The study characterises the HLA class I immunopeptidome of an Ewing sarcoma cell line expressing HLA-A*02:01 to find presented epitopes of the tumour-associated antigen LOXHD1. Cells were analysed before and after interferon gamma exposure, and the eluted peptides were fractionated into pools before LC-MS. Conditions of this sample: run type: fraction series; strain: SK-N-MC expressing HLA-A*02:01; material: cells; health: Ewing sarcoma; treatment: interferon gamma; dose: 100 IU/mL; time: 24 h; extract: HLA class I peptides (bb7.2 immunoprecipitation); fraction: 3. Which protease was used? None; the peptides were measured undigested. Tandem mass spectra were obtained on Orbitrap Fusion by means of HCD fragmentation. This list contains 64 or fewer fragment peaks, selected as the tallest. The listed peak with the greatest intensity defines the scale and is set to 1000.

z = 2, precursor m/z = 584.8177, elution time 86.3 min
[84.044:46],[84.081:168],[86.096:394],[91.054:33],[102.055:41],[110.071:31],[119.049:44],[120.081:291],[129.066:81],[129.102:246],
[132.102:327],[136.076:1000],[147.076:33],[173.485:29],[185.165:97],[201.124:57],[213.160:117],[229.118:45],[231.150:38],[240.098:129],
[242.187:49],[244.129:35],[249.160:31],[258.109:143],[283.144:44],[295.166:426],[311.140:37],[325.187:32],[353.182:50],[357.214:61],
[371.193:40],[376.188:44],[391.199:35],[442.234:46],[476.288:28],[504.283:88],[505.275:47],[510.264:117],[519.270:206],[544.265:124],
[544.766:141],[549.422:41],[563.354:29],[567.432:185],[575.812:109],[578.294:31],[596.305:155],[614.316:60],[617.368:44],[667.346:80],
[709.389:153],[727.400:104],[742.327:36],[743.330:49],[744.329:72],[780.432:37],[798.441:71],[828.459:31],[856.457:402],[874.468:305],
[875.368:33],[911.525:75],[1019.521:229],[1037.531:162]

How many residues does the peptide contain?
Residues: 9.

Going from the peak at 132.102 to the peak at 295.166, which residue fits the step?
For a gap of 163.064, the match is tyrosine (Y), with residue mass 163.063.

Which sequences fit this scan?
EQIKDIFYI (prob. 99%)

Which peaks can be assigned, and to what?
imm. E-H2O 84.044, imm. K-NH3 84.081, imm. L/I 86.096, a(1) 102.055, imm. F 120.081, y(1) 132.102, imm. Y 136.076, int. DI-CO 201.124, int. DI 229.118, b(2)-H2O 240.098, int. IK 242.187, int. KD 244.129, b(2) 258.109, int. FY-CO 283.144, y(2) 295.166, int. FY 311.140, b(3)-H2O 353.182, int. IKD 357.214, b(3) 371.193, int. DIF 376.188, y(3) 442.234, int. KDIF 504.283, b(8)-H2O 2+ 510.264, b(8) 2+ 519.270, p-H2O 2+ 575.812, b(5)-H2O 596.305, b(5) 614.316, b(6)-H2O 709.389, b(6) 727.400, y(6)-H2O 780.432, y(6) 798.441, b(7)-H2O 856.457, b(7) 874.468, y(7) 911.525, b(8)-H2O 1019.521, b(8) 1037.531